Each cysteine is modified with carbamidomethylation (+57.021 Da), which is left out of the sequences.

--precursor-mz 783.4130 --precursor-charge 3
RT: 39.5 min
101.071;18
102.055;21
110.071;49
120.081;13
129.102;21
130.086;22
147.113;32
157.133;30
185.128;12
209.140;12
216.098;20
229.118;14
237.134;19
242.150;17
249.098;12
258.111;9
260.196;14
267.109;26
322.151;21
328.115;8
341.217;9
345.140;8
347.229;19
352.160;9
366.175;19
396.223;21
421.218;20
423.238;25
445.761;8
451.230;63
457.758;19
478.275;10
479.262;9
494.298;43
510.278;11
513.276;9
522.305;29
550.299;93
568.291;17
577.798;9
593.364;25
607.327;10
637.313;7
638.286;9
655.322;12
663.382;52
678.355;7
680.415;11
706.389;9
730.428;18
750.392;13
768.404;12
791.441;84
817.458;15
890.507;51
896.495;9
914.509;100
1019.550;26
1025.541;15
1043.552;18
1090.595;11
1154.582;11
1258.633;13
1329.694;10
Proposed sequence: AIEHVLQVEASQEPSHVFSLK 0.99
Modified residues: none
Mass error: -0.0 ppm
Matched intensity: 93%
Bonds covered: 17 of 20
Neutral mass: 2347.217 Da
Annotated peaks:
Q immonium: 101.071
E immonium: 102.055
H immonium: 110.071
F immonium: 120.081
y1-H2O+: 129.102
y1-NH3+: 130.086
y1+: 147.113
a2+: 157.133
b2+: 185.128
int. HV-CO: 209.140
int. SQ: 216.098
int. VE: 229.118
int. HV: 237.134
int. LQ: 242.150
int. EH-H2O: 249.098
int. QE: 258.111
y2+: 260.196
int. EH: 267.109
int. PSH: 322.151
int. VLQ: 341.217
int. SQE: 345.140
y3+: 347.229
int. EHV: 366.175
b7++: 396.223
int. PSHV: 421.218
a4+: 423.238
b8++: 445.761
b4+: 451.230
y8++: 457.758
int. HVLQ: 478.275
int. IEHV: 479.262
y4+: 494.298
b9++: 510.278
y9-H2O++: 513.276
a5+: 522.305
b5+: 550.299
int. PSHVF: 568.291
y10-NH3++: 577.798
y5+: 593.364
int. PSHVFS: 655.322
b6+: 663.382
y6+: 730.428
b7+: 791.441
y7+: 817.458
b8+: 890.507
y8-H2O+: 896.495
y8+: 914.509
b9+: 1019.550
y9-H2O+: 1025.541
y9+: 1043.552
b10+: 1090.595
y10-NH3+: 1154.582
y11+: 1258.633
y12+: 1329.694

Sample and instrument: Sample conditions: run type: standard. The technique used to fragment the peptides was HCD. Source: synthetic peptides.